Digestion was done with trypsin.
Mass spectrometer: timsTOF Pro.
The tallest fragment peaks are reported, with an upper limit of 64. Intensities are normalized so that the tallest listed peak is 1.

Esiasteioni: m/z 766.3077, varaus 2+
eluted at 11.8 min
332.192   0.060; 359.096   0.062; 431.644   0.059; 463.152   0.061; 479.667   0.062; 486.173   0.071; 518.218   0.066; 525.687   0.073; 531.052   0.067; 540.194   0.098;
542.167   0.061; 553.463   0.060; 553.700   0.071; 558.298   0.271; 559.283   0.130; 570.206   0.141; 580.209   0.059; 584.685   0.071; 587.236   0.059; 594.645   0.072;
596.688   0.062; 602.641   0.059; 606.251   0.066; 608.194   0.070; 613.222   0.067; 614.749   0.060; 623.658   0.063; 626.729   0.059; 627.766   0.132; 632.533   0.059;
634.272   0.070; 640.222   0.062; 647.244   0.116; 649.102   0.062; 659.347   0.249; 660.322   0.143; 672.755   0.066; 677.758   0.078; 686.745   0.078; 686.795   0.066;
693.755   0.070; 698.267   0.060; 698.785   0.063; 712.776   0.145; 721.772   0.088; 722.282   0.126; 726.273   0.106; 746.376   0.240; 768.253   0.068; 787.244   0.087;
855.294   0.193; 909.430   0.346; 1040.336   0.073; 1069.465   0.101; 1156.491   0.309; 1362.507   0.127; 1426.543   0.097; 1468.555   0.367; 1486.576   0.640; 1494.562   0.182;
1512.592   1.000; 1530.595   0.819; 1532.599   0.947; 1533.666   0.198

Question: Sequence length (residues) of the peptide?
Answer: 13 residues.

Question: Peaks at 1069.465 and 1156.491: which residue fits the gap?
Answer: The match is serine (S): gap 87.026, residue mass 87.032.

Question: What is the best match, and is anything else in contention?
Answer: C[+57.0215]SQSC[+57.0215]YSTPQGTR
Posterior probability: 0.90

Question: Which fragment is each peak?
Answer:
mz,ion
558.298,y5
659.347,y6
746.376,y7
909.430,y8
1069.465,y9
1156.491,y10
463.152,b4
634.272,y11-17^2
359.096,b3-17
768.253,b6-18

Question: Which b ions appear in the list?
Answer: b4.

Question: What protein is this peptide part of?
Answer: Very low-density lipoprotein receptor-like (lrp13, A0A8C9ZWA4, Sander lucioperca), residues 461 to 473.

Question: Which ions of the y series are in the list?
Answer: y5, y6, y7, y8, y9 and y10.

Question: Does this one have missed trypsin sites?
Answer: No missed cleavages.